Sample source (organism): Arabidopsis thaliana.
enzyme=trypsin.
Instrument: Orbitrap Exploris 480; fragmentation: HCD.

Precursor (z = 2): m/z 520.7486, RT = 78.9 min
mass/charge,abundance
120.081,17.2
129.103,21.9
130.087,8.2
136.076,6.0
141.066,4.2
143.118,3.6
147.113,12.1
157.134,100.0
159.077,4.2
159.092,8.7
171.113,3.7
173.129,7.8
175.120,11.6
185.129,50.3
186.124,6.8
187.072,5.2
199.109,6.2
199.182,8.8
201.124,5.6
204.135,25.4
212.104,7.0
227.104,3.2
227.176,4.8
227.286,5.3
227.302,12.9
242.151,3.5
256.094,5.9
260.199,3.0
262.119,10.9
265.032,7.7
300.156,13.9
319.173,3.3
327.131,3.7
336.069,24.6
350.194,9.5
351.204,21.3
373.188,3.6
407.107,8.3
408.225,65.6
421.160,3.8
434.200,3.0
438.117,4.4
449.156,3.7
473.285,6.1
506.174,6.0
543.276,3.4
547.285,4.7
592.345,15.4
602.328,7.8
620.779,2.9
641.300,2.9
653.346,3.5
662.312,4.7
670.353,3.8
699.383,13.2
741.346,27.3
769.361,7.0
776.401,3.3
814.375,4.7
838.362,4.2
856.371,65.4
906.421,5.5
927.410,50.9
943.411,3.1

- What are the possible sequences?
  #1 LADC[+45.9877]AIGFGK (0.99)

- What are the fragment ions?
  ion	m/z
y1	147.113
y2	204.135
y3	351.204
y4	408.225
y6	592.345
y7	741.346
y8	856.371
y9	927.410
b2	185.129
b3	300.156
b4	449.156
y1-H2O	129.103
y1-NH3	130.087
y2-H2O	186.124
y8-H2O	838.362
a2	157.134
a4	421.160
internal IG-CO	143.118
internal AD-CO	159.077
internal IG	171.113
internal AD	187.072
internal AIG	242.151
internal GFG	262.119
internal DC[+45.9877]	265.032
internal ADC[+45.9877]	336.069
internal ADC[+45.9877]A	407.107
imm. F	120.081

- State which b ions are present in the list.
  b2, b3 and b4.